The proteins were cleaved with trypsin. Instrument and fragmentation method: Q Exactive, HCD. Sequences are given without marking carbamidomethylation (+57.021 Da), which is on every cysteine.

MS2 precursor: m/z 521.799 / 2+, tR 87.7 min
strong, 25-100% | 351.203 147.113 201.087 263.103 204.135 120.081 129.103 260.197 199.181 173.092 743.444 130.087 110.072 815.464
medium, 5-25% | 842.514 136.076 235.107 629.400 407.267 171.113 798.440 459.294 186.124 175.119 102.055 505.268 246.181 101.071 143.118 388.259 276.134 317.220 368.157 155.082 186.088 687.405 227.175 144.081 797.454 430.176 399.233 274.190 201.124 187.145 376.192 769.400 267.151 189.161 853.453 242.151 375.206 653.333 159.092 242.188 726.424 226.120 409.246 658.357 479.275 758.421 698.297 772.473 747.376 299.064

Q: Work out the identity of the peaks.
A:
y_1 +K 147.113
y_2 +G 204.135
y_3 +L 317.220
y_4 +A 388.259
y_5 +A 459.294
y_7 +GL 629.400
y_8 +N 743.444
y_9 +V 842.514
b_2 +AE 201.087
y_1-H2O 129.103
y_1-NH3 130.087
y_2-H2O 186.124
y_8-NH3 726.424
a_2 173.092
int GLA 242.151
E immonium 102.055

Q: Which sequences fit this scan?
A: AEVNGLAALGK, probability 99%

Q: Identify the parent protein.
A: Fructose-bisphosphate aldolase C (ALDOC, P53449, Gallus gallus), residues 105 to 115.

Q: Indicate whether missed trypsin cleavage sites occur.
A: No missed cleavages.